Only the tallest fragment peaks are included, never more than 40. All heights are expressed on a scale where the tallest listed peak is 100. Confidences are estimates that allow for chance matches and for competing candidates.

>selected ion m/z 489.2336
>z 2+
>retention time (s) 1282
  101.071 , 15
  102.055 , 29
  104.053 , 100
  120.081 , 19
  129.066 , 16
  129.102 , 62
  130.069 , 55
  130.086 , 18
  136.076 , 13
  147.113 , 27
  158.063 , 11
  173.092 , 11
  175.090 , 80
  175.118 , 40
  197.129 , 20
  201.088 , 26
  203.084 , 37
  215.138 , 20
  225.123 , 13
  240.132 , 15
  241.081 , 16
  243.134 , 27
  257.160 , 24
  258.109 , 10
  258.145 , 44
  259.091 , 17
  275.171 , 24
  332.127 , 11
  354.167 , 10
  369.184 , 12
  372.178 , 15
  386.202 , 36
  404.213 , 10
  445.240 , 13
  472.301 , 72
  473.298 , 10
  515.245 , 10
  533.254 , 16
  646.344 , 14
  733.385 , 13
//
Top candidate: MAELEEQK
Assignment confidence: secure, 99%
PTMs: none; Formula: C40H68N10O16S; Monoisotopic mass: 976.4535 Da; Share of listed intensity explained: 70%; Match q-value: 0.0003; Protein: Glycerol-3-phosphate dehydrogenase (Gpo1, Q7K569); Organism: Drosophila melanogaster; Order not shown by the fragments: M1-A2
Fragment assignments: 101.071 [imm. Q] | 102.055 [imm. E] | 104.053 [imm. M] | 129.102 [y1-H2O] | 130.086 [y1-NH3] | 147.113 [y1] | 173.092 [internal-AE-CO] | 175.090 [a2] | 201.088 [internal-AE] | 203.084 [b2] | 215.138 [internal-EL-CO] | 225.123 [internal-EL-H2O] | 241.081 [internal-EE-H2O] | 243.134 [internal-EL] | 257.160 [y2-H2O] | 258.109 [internal-EQ] | 258.145 [y2-NH3] | 259.091 [internal-EE] | 275.171 [y2] | 332.127 [b3] | 354.167 [internal-ELE-H2O] | 372.178 [internal-ELE] | 386.202 [y3-H2O] | 404.213 [y3] | 515.245 [y4-H2O] | 533.254 [y4] | 646.344 [y5]

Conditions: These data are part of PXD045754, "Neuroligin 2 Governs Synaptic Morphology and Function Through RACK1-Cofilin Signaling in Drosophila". In terms of species, the sample is from Drosophila melanogaster. Experimental condition: extract: affinity pull-down. The protease used was trypsin. MS instrument: Q Exactive | fragmentation: HCD.